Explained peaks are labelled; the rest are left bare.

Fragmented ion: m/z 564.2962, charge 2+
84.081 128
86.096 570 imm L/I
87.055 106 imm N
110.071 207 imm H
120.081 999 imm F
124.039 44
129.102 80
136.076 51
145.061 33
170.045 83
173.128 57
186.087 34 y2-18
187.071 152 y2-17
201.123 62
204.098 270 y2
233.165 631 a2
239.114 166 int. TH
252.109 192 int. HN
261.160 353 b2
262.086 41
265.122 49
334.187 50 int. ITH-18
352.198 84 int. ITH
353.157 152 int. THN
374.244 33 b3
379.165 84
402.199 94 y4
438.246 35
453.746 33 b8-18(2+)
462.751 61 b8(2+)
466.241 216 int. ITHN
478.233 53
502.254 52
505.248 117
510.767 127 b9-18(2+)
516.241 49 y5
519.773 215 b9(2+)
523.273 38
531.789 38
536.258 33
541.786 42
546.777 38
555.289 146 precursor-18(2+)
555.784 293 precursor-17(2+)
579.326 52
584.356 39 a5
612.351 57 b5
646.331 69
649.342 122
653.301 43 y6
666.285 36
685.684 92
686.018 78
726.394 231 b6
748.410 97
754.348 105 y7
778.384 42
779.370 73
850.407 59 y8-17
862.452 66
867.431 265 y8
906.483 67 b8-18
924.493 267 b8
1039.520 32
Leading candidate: FLITHNPTNA
Match confidence: 0.99
Elemental formula: C51H78N14O15; Monoisotopic mass: 1126.5771 Da; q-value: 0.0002

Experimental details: Taxonomy: Homo sapiens. Sample conditions: run type: fraction series; strain: SK-N-MC expressing HLA-A*02:01; material: cells; health: Ewing sarcoma; treatment: interferon gamma; dose: 100 IU/mL; time: 24 h; extract: HLA class I peptides (bb7.2 immunoprecipitation); fraction: 6. No protease was used to prepare these peptides. Peptides were fragmented with HCD and the spectra were recorded on Orbitrap Fusion.